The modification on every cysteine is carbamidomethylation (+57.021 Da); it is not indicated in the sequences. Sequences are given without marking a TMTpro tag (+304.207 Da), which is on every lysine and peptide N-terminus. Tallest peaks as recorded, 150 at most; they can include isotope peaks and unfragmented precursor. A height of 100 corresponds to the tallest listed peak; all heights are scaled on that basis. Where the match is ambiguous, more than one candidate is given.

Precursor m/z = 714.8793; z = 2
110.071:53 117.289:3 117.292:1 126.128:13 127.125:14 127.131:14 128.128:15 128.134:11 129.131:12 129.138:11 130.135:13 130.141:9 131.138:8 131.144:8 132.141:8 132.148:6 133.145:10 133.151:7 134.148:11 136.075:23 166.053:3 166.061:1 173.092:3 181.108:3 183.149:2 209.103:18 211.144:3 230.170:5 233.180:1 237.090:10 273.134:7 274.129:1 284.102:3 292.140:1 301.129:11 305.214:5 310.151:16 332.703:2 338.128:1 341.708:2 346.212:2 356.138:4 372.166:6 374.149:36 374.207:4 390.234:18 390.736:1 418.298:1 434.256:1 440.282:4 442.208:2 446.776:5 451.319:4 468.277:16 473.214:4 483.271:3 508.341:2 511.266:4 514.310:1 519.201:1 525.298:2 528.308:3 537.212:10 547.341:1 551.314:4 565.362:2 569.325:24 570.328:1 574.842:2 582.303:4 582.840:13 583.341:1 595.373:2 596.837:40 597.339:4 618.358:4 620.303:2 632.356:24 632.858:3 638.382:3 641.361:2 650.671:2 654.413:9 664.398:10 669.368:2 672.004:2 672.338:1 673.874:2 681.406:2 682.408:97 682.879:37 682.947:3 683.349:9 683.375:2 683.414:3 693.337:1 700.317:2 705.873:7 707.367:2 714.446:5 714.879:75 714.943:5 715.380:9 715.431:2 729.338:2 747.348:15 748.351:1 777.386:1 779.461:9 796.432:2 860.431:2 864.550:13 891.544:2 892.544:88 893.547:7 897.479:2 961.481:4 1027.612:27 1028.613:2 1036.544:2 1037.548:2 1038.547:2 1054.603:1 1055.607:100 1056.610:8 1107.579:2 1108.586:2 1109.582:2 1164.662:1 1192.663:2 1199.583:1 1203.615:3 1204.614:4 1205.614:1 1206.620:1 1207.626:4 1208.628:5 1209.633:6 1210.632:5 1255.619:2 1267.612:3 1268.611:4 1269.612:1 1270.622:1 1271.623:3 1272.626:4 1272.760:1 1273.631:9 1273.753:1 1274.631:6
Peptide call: YTLPLYHAM[Oxidation] (confidence 99%)
Modified residues: oxidation on M9
Calculated monoisotopic mass: 1427.7444 Da
Mass error: -0.2 ppm
Explained intensity: 83%
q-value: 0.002
Source protein: Aminopeptidase B (RNPEP, Q9H4A4)
Protein's organism: Homo sapiens
Cleavage: one end was not made by the enzyme
Order not fixed by the main ion series: none
Annotation: 110.07 imm(H), 126.13 reporter ion, 127.13 reporter ion, 127.13 reporter ion, 128.13 reporter ion, 128.13 reporter ion, 129.13 reporter ion, 129.14 reporter ion, 130.14 reporter ion, 130.14 reporter ion, 131.14 reporter ion, 131.14 reporter ion, 132.14 reporter ion, 132.15 reporter ion, 133.15 reporter ion, 133.15 reporter ion, 134.15 reporter ion, 136.08 imm(Y), 166.05 y1, 173.09 y2-CH4SO, 181.11 internal-HA-CO, 183.15 internal-LP-CO, 209.10 internal-HA, 211.14 internal-LP, 237.09 y2, 273.13 internal-YH-CO, 301.13 internal-YH, 305.21 tag ion, 310.15 y3-CH4SO, 356.14 y3-H2O, 372.17 internal-YHA, 374.15 y3, 374.21 internal-PLY, 440.28 a1, 468.28 b1, 473.21 y4-CH4SO, 511.27 internal-PLYH, 519.20 y4-H2O, 537.21 y4, 551.31 b2-H2O, 569.33 b2, 570.33 b2 iso1, 582.30 internal-PLYHA, 596.84 b7(2+), 597.34 b7(2+) iso1, 632.36 b8(2+), 632.86 b8(2+) iso1, 654.41 a3, 664.40 b3-H2O, 682.41 b3, 682.88 parent-CH4SO(2+), 683.35 y6-CH4SO, 683.38 parent-CH4SO(2+) iso1, 705.87 parent-H2O(2+), 714.88 parent(2+), 715.38 parent(2+) iso1, 747.35 y6, 748.35 y6 iso1, 779.46 b4, 796.43 y7-CH4SO, 860.43 y7, 864.55 a5, 892.54 b5, 893.55 b5 iso1, 897.48 y8-CH4SO, 961.48 y8, 1027.61 a6, 1028.61 a6 iso1, 1055.61 b6, 1056.61 b6 iso1, 1192.66 b7

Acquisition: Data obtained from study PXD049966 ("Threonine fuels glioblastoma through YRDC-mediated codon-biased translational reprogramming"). Species: Homo sapiens. The protease here was trypsin. MS instrument: Orbitrap Fusion Lumos | fragmentation: HCD.